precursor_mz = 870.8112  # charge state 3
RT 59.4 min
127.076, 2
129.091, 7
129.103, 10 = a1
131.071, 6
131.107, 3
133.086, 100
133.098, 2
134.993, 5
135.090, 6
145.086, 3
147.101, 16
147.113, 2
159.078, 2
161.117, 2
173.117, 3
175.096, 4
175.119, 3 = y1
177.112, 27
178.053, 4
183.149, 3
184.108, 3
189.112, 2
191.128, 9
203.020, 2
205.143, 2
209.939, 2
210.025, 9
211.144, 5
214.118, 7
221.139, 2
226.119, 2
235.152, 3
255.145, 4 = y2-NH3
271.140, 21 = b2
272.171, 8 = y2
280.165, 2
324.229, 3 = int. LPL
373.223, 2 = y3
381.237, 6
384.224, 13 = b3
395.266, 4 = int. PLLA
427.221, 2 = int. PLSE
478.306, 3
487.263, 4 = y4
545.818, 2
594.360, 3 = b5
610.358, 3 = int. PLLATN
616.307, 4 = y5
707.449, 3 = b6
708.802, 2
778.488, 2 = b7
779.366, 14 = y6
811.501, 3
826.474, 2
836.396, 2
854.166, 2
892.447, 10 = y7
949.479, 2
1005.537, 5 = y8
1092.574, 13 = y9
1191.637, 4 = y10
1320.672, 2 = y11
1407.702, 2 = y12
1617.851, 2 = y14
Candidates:
* (+57.02)-VNLPLLATNPLSEVSLIYENTPR	0.70
* anything else	0.30
Measured neutral mass: 2609.412 Da

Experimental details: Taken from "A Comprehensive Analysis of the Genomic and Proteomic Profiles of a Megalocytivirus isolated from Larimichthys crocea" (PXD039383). The biological material was derived from Megalocytivirus sp. The sample: strain: FD201807; material: purified virions; genome: OQ475017. Digested with trypsin. MS/MS on Q Exactive HF, fragmentation by HCD.